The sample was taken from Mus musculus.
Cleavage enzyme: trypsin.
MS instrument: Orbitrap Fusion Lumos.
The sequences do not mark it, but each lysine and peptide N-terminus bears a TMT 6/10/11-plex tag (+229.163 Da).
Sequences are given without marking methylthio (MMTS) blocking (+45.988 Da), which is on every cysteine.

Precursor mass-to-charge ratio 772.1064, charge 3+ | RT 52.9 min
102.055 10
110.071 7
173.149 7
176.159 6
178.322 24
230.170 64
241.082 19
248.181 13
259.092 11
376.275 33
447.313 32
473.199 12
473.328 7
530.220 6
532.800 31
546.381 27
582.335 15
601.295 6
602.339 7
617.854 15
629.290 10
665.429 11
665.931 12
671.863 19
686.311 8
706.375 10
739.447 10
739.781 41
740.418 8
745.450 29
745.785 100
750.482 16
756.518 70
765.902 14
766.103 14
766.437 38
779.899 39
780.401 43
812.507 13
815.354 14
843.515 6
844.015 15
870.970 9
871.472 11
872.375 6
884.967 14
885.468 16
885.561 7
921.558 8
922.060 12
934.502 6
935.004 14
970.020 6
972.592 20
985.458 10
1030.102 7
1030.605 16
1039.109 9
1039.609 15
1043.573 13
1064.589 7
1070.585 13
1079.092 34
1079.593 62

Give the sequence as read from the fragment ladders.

Precursor: m/z 772.1064; charge: 3+; neutral mass: 2313.297 Da.

y series | from C-terminus | start H2O + H+ (19.018):
y1 376.275: +357.257 = K(+229.16)
y2 447.313: +71.038 = A
y3 546.381: +99.068 = V
y5 756.518: +210.137 = a gap (could be L/I + P, in either order)
y6 885.561: +129.043 = E
y7 972.592: +87.031 = S
Last y -> MH+ (whole peptide): 1341.71 = an unread stretch

b series read N-terminus first; origin at a proton (1.007):
b1 473.199: +472.192 = Y(+79.97) with the terminal +229.16
b2 530.220: +57.021 = G
b3 629.290: +99.070 = V
b4 686.311: +57.021 = G
b5 815.354: +129.043 = E
b6 872.375: +57.021 = G
b7 985.458: +113.083 = L/I

Joining the ladders at b 985.458 and y 972.592: 357.26 = K(+229.16)

So far the sequence reads Y[+79.9663]GVGEGLKSE[gap 210.137]VAK, with masses in place of the unread parts. Mass does not tell L from I, so L stands for either.

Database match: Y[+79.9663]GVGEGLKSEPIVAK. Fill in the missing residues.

- PI: calculated 210.137, observed 210.137
Total: 2313.295 Da calculated, 2313.297 Da from the precursor.

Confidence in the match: 0.99
Ion assignments: 376.275 y1, 447.313 y2, 546.381 y3, 756.518 y5, 885.561 y6, 972.592 y7, 665.429 y8^2+, 750.482 y10^2+, 843.515 y12^2+, 921.558 y14^2+, 473.199 b1, 530.220 b2, 629.290 b3, 686.311 b4, 815.354 b5, 872.375 b6, 985.458 b7, 671.863 b8^2+, 779.899 b10^2+, 884.967 b12^2+, 934.502 b13^2+, 970.020 b14^2+, 706.375 b9-H2O^2+, 601.295 a3, 739.447 parent-H3PO4^3+, 766.103 parent-H2O^3+, 766.437 parent-NH3^3+, 102.055 imm E, 230.170 cleaved tag, 665.931 y8^2+ iso1, 780.401 b10^2+ iso1, 885.468 b12^2+ iso1, 922.060 y14^2+ iso1